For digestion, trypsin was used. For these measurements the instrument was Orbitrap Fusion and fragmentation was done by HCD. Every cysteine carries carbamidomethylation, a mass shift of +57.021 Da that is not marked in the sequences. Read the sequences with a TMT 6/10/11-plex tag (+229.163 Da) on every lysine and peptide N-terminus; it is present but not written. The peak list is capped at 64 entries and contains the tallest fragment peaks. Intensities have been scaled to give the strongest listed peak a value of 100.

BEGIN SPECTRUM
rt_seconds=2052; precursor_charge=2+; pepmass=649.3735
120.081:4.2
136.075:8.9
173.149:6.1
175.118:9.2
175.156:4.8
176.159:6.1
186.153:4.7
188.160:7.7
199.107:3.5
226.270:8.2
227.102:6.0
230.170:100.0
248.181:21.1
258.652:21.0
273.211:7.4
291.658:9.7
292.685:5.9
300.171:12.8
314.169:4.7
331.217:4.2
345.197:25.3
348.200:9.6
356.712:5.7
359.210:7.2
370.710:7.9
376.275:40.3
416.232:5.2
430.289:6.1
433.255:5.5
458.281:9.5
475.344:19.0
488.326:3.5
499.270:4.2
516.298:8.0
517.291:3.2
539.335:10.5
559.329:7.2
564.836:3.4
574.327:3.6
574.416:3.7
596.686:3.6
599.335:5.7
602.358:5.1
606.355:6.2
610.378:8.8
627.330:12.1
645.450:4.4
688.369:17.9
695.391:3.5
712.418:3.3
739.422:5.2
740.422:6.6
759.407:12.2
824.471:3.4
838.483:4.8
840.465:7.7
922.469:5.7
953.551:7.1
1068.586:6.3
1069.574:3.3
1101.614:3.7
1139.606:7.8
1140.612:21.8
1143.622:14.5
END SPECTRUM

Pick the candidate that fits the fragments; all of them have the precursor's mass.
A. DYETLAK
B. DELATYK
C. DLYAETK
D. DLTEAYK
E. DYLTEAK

DLTEAYK, choice D. Totals of matched b and y ions: 4 for A, 6 for B, 7 for C, 12 for D and 4 for E.

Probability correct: 0.99
Explained peaks: [(136.08, "Y immonium"), (230.17, "whole tag"), (345.20, "b_1"), (376.28, "y_1"), (430.29, "a_2"), (458.28, "b_2"), (539.34, "y_2"), (559.33, "b_3"), (610.38, "y_3"), (688.37, "b_4"), (739.42, "y_4"), (759.41, "b_5"), (840.47, "y_5"), (922.47, "b_6"), (953.55, "y_6")]